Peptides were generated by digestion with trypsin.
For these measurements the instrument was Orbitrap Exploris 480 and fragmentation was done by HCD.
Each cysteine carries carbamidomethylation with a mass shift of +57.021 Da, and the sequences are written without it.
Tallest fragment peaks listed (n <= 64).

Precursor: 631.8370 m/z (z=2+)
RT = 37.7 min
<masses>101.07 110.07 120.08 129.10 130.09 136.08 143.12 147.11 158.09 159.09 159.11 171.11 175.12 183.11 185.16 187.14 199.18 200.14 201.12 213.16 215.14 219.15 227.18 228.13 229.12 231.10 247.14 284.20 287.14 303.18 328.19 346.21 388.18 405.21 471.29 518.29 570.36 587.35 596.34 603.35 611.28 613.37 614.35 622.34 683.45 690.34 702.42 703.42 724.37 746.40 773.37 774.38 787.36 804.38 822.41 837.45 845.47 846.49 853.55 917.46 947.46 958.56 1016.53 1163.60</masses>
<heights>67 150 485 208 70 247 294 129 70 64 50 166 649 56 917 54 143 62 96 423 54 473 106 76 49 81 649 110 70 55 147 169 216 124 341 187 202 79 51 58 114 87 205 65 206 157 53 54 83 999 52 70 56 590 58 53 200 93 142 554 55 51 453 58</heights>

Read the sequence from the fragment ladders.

The 2+ precursor ion, m/z 631.8370, has neutral mass 1261.659 Da.

y ions: C-terminus first, starting mass water plus a proton (19.018):
y1 175.12: +156.10 = R
y2 303.18: +128.06 = Q
y? 690.34: +387.16 = a gap of unknown composition
y? 804.38: +114.04 = N
y? 917.46: +113.08 = L/I
y? 1016.53: +99.07 = V
y? 1163.60: +147.07 = F
The last y ion falls 99.07 short of MH+, which corresponds to V

Here is the b series, read from the N-terminus and starting from a proton (1.007):
b2 247.14: +246.13 = a gap that could be F + V
b3 346.21: +99.07 = V

Combined: VFVLN[387.16]QR. These steps give only the mass of each gap. Read L as L or I.

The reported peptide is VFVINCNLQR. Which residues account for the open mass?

The gap of 387.16 is C[Carbamidomethyl]NL, calculated 387.158.
The whole peptide comes to 1261.660 Da, against 1261.659 measured.

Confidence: high
Ions assigned: imm(Q) at 101.07, imm(F) at 120.08, y1-NH3 at 158.09, y1 at 175.12, a2 at 219.15, b2 at 247.14, y2 at 303.18, b3 at 346.21, y5 at 690.34, y6-NH3 at 787.36, y6 at 804.38, y7 at 917.46, y8 at 1016.53, y9 at 1163.60